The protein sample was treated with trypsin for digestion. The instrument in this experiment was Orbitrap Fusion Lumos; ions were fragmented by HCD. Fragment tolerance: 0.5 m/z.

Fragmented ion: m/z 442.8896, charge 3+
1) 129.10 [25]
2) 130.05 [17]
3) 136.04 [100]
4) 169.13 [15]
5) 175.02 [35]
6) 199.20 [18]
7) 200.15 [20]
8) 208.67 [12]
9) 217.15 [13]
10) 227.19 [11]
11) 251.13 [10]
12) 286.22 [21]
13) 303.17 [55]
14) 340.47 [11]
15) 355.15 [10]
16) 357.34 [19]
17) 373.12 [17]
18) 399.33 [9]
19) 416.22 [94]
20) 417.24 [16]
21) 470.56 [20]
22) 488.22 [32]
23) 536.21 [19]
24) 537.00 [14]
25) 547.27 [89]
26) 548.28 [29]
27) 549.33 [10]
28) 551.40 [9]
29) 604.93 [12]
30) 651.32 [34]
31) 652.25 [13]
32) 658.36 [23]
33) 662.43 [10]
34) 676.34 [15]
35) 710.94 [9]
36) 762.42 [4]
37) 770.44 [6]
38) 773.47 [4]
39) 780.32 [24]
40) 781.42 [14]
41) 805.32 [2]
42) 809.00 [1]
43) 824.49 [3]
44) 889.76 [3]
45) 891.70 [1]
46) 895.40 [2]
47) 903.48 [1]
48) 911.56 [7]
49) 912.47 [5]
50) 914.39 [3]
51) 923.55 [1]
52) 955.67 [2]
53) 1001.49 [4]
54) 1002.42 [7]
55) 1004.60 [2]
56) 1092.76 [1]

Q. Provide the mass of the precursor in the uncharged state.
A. Take the m/z, subtract 1.00728, multiply what remains by 3, and you get 1325.647 Da.

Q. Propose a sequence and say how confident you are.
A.
1) KMLDYEMLQR: 0.99

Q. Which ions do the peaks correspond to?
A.
immonium Y 136.04
y3 416.22
y4 547.27
y2 303.17
y1 175.02
b5 651.32
b4 488.22
y4 13C 548.28
b6 780.32
b3 373.12
y3 13C 417.24
y5 676.34
b6 13C 781.42
b5 13C 652.25
y3 2+ 208.67
b3-H2O 355.15
b7 911.56
b7 13C 912.47
b6-H2O 762.42

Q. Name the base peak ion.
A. The peak at m/z 136.04 comes from immonium Y, that is, the immonium ion of tyrosine.

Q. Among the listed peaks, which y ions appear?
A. y1, y2, y3, y4 and y5.